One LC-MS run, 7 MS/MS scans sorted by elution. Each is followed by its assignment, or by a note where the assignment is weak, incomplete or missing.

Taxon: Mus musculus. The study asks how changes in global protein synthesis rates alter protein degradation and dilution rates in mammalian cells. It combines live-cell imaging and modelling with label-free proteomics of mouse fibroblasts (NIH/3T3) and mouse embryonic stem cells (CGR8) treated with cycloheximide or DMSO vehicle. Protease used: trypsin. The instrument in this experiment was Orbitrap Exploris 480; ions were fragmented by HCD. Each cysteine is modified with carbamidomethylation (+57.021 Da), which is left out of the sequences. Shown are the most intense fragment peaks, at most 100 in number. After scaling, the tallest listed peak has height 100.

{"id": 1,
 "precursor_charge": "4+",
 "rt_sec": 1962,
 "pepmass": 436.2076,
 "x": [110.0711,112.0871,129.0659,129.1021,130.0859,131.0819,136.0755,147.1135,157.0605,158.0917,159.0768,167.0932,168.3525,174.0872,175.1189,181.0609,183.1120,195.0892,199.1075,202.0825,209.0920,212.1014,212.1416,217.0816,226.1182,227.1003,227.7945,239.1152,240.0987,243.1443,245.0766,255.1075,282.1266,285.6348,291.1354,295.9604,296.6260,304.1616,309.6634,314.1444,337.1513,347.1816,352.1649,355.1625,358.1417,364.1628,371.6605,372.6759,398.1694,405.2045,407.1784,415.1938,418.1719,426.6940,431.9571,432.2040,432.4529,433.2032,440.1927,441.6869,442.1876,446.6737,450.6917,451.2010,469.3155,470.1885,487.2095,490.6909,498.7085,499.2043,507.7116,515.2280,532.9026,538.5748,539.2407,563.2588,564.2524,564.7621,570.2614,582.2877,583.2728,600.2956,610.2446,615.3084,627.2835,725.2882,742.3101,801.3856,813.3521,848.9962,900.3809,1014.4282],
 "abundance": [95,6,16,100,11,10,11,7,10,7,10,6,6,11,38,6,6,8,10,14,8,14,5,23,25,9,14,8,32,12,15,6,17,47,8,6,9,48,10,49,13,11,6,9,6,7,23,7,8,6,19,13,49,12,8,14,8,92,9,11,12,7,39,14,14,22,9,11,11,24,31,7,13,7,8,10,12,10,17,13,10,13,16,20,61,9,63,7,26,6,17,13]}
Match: KDENKLNSAN(+0.98)GHEER
Match confidence: 99%
Elemental formula: C69H112N24O29 | Monoisotopic mass: 1740.8027 Da
Matched peaks: 110.0711 (immonium H), 112.0871 (immonium R-NH3), 131.0819 (internal SA-CO), 158.0917 (y1-NH3), 159.0768 (internal SA), 167.0932 (internal GH-CO), 174.0872 (internal NS-CO), 175.1189 (y1), 195.0892 (internal GH), 202.0825 (internal NS), 217.0816 (internal DE-CO), 226.1182 (b2-H2O), 227.1003 (b2-NH3), 243.1443 (internal NK), 245.0766 (internal DE), 285.6348 (y4^2+), 304.1616 (y2), 314.1444 (y5^2+), 355.1625 (b3-H2O), 371.6605 (y6^2+), 398.1694 (y7-H2O^2+), 407.1784 (y7^2+), 415.1938 (y3-H2O), 431.9571 (parent-NH3^4+), 432.2040 (parent-NH3^4+ isotope), 432.4529 (parent-NH3^4+ 2nd isotope), 433.2032 (y3), 441.6869 (y8-H2O^2+), 450.6917 (y8^2+), 470.1885 (b4-NH3), 487.2095 (b4), 498.7085 (y9-H2O^2+), 499.2043 (y9-NH3^2+), 507.7116 (y9^2+), 538.5748 (y14^3+), 564.2524 (y10^2+), 570.2614 (y4), 615.3084 (b5), 627.2835 (y5), 725.2882 (y6-NH3), 742.3101 (y6), 813.3521 (y7), 900.3809 (y8), 1014.4282 (y9)

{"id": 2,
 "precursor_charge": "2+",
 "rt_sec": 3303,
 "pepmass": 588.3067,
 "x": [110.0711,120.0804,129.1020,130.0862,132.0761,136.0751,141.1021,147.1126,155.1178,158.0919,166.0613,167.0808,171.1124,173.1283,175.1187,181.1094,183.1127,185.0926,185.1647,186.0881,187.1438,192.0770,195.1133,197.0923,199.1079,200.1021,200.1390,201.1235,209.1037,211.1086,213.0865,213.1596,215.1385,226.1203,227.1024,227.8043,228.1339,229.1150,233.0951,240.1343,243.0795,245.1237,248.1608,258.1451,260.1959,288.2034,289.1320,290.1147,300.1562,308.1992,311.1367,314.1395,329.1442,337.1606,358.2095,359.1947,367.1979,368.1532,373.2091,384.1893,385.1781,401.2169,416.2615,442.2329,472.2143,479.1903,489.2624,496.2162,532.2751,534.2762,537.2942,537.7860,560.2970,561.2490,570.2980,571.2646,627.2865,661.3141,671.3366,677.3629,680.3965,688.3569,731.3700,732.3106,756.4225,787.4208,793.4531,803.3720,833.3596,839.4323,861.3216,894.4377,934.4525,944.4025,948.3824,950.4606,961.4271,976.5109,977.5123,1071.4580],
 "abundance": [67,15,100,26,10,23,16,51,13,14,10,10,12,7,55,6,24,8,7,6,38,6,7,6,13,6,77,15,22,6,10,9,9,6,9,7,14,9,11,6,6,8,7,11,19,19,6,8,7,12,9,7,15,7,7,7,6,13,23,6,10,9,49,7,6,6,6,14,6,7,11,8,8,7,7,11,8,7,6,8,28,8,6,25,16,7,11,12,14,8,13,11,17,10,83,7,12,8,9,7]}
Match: TPDAIELCKK as its M+1 isotope
Match confidence: 70%
Matched peaks: 129.1020 (y1-H2O), 130.0862 (y1-NH3), 147.1126 (y1), 171.1124 (a2), 199.1079 (b2), 314.1395 (b3), 385.1781 (b4), 537.2942 (y9^2+), 627.2865 (b6), 677.3629 (y5), 976.5109 (y8), 977.5123 (y8 isotope)

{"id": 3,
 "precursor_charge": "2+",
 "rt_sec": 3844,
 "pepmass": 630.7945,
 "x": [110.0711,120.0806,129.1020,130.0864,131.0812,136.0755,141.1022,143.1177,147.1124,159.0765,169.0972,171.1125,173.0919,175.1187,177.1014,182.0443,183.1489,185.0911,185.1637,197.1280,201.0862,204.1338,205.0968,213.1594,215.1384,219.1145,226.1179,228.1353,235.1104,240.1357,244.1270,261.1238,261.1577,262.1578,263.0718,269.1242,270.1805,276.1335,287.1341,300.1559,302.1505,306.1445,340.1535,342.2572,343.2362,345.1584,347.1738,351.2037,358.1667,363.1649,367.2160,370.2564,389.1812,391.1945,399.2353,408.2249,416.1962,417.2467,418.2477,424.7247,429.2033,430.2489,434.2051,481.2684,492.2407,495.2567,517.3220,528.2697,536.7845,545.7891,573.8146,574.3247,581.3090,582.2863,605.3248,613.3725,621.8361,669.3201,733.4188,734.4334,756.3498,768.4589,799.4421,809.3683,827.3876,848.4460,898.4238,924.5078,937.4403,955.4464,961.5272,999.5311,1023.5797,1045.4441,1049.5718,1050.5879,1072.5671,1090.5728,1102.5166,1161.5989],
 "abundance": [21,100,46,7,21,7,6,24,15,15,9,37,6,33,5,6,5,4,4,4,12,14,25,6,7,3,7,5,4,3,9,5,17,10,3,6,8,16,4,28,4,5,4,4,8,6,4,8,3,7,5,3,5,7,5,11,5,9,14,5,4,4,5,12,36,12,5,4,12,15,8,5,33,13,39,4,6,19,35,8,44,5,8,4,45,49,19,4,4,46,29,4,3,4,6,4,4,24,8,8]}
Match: SAFGAASSSSGFGK
Match confidence: 99%
Elemental formula: C54H81N15O20 | Monoisotopic mass: 1259.5782 Da
Matched peaks: 120.0806 (immonium F), 129.1020 (y1-H2O), 130.0864 (y1-NH3), 131.0812 (a2), 147.1124 (y1), 159.0765 (b2), 204.1338 (y2), 276.1335 (internal AFG), 287.1341 (internal GAAS), 306.1445 (b3), 345.1584 (b4-H2O), 347.1738 (internal AFGA), 351.2037 (y3), 363.1649 (b4), 391.1945 (y4-NH3), 408.2249 (y4), 416.1962 (b5-H2O), 434.2051 (b5), 495.2567 (y5), 582.2863 (y6), 669.3201 (y7), 756.3498 (y8), 809.3683 (y9-H2O), 827.3876 (y9), 898.4238 (y10), 937.4403 (y11-H2O), 955.4464 (y11), 1102.5166 (y12)

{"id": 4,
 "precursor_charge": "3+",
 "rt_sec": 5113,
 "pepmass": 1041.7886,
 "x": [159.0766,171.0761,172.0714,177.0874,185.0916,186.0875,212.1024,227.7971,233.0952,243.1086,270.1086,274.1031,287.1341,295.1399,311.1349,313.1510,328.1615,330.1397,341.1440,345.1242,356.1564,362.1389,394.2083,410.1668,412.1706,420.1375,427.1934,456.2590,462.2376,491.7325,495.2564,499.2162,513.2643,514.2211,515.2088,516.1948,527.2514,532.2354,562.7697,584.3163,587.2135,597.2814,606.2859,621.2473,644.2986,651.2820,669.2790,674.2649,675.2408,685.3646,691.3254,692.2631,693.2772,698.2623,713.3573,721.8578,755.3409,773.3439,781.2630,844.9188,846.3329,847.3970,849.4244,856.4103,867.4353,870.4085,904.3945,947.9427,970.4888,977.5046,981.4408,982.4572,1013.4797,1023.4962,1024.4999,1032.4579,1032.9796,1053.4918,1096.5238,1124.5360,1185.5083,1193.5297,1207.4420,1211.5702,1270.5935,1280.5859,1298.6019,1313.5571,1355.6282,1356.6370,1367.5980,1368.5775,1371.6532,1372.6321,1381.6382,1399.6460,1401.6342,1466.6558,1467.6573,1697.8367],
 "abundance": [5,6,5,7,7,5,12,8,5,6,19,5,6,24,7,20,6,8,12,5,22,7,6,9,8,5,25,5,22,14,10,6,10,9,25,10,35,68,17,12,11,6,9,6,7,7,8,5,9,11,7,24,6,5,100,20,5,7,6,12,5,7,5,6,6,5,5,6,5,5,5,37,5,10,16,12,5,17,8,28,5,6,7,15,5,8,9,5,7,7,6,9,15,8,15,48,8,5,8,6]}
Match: ALRDGAEPGDAASSTPNTVTMEMQCPSGNAS as its M+1 isotope
Match confidence: 90%
Elemental formula: C123H200N38O51S3 | Monoisotopic mass: 3121.3387 Da
Matched peaks: 159.0766 (y2-H2O), 172.0714 (internal GN), 177.0874 (y2), 185.0916 (internal PS), 186.0875 (internal NA), 212.1024 (internal PN), 233.0952 (internal TM), 243.1086 (internal GNA), 270.1086 (internal PGD), 274.1031 (y3-NH3), 295.1399 (internal TPN-H2O), 313.1510 (internal TPN), 330.1397 (y4-H2O), 341.1440 (internal PGDA), 345.1242 (internal CPS), 356.1564 (internal PSGN), 362.1389 (internal TME), 420.1375 (internal MQC), 427.1934 (internal PSGNA), 456.2590 (b4), 491.7325 (b10^2+), 499.2162 (internal PGDAAS), 513.2643 (internal PNTVT), 514.2211 (y6-H2O), 515.2088 (y6-NH3), 527.2514 (b11^2+), 532.2354 (y6), 562.7697 (b12^2+), 584.3163 (b6), 597.2814 (b13-H2O^2+), 606.2859 (b13^2+), 674.2649 (y7-H2O), 675.2408 (y7-NH3), 685.3646 (a7), 691.3254 (b15-H2O^2+), 692.2631 (y7), 713.3573 (b7), 847.3970 (b18-H2O^2+), 849.4244 (b9-H2O), 867.4353 (b9), 947.9427 (b20-NH3^2+), 982.4572 (b10), 1053.4918 (b11), 1124.5360 (b12), 1211.5702 (b13), 1280.5859 (b14-H2O), 1298.6019 (b14), 1371.6532 (a15), 1381.6382 (b15-H2O), 1399.6460 (b15)

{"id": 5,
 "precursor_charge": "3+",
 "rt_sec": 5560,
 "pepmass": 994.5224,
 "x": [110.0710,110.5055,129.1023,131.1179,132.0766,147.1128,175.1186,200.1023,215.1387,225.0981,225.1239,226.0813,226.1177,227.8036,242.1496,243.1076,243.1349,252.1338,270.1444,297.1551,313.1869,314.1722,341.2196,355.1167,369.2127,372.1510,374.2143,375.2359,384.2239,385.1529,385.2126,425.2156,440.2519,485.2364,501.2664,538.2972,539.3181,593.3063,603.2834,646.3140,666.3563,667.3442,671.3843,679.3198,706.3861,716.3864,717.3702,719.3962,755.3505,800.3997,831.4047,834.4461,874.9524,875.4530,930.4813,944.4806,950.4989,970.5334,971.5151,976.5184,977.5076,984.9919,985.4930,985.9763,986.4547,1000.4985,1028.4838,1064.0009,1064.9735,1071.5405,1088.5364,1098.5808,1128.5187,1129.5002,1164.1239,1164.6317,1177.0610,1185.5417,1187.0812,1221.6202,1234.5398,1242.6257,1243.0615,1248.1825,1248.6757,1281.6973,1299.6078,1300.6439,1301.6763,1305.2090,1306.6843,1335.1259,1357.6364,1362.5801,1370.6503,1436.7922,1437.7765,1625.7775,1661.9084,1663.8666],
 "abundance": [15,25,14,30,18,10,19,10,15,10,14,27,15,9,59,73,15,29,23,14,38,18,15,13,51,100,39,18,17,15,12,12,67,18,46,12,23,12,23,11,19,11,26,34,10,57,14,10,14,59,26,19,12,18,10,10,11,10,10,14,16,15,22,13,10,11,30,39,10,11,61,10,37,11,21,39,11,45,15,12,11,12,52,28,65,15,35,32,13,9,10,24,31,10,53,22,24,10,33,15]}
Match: NQELPAPAQQ(+0.98)LQPQPAAVQGLEPARAEK as its M+1 isotope
Match confidence: 30%
Could also be: NQELPAPAQ(+0.98)QLQPQPAAVQGLEPARAEK as its M+1 isotope, 25%; NQELPAPAQQLQ(+0.98)PQPAAVQGLEPARAEK as its M+1 isotope, 20%; NQELPAPAQQLQPQPAAVQGLEPARAEK as its M+2 isotope, 5%
Either deamidation, or the instrument picked a heavier isotope.
Matched peaks (first sequence): 129.1023 (y1-H2O), 147.1128 (y1), 225.0981 (b2-H2O), 226.0813 (b2-NH3), 243.1076 (b2), 372.1510 (b3), 485.2364 (b4), 671.3843 (y6), 970.5334 (y9), 1098.5808 (y10), 1164.6317 (y22^2+), 1248.6757 (y24^2+), 1305.2090 (y25^2+), 1436.7922 (y14), 1661.9084 (y16)

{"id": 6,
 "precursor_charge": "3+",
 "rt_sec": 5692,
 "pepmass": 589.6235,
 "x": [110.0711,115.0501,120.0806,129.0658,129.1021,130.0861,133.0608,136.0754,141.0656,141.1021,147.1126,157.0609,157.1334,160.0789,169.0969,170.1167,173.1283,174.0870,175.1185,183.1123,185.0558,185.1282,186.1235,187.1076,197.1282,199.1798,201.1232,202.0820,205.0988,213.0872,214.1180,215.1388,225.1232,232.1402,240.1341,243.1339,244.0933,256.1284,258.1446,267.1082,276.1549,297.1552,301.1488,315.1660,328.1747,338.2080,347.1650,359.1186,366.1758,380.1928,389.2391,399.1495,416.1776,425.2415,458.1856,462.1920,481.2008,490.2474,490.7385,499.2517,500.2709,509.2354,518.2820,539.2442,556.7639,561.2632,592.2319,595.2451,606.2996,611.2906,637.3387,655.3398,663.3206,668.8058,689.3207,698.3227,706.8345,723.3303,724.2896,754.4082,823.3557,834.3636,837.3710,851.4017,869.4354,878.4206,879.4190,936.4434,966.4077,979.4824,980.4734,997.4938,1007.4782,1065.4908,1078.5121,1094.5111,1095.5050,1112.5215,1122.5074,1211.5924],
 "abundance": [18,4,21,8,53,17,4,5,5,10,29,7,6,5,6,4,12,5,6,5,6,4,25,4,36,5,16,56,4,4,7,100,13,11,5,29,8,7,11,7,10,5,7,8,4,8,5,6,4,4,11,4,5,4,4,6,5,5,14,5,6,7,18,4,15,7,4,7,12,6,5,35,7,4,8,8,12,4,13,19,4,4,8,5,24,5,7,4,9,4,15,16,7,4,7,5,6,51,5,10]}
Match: SGLKGDIGDPGDPGEAGPK
Match confidence: 45%
Matched peaks: 129.1021 (y1-H2O), 130.0861 (y1-NH3), 147.1126 (y1), 240.1341 (b3-H2O), 258.1446 (b3), 301.1488 (internal KGD), 328.1747 (y7^2+), 399.1495 (internal DPGE), 490.2474 (b11-H2O^2+), 490.7385 (b11-NH3^2+), 499.2517 (b11^2+), 509.2354 (internal PGEAGP), 556.7639 (b12^2+), 655.3398 (y7), 689.3207 (b15-H2O^2+), 698.3227 (b15^2+), 979.4824 (b11-H2O), 980.4734 (b11-NH3), 997.4938 (b11), 1094.5111 (b12-H2O), 1095.5050 (b12-H2O isotope), 1112.5215 (b12)

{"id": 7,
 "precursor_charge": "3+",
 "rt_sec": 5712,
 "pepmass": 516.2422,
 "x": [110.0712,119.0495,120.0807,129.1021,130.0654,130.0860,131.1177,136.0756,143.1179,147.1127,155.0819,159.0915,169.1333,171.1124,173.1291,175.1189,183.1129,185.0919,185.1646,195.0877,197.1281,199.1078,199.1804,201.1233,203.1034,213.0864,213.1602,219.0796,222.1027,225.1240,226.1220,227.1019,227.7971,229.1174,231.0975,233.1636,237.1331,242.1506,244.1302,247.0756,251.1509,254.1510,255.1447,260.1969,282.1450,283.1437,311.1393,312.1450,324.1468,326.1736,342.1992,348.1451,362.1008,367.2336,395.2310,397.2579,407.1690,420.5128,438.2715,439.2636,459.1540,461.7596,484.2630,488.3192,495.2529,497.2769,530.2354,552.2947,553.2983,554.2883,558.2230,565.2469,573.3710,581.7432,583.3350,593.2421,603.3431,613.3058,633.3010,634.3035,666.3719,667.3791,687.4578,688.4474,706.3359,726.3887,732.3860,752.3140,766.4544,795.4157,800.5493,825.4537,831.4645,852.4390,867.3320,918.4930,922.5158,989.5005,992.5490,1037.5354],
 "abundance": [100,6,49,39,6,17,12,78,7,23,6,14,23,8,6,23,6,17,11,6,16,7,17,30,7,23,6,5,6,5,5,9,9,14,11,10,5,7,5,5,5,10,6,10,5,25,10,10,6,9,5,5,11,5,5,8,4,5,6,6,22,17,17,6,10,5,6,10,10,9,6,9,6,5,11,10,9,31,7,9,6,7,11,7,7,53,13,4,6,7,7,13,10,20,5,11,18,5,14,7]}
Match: PDMDVHGPDWHLK
Match confidence: 99%
Elemental formula: C69H99N19O20S | Monoisotopic mass: 1545.7034 Da
Matched peaks: 110.0712 (immonium H), 129.1021 (y1-H2O), 130.0860 (y1-NH3), 147.1127 (y1), 159.0915 (immonium W), 185.0919 (a2), 213.0864 (b2), 260.1969 (y2), 348.1451 (b6^2+), 362.1008 (internal DMD), 397.2579 (y3), 407.1690 (internal HGPD), 459.1540 (b4), 495.2529 (y8^2+), 558.2230 (b5), 583.3350 (y4), 752.3140 (b7), 795.4157 (y6), 852.4390 (y7), 989.5005 (y8)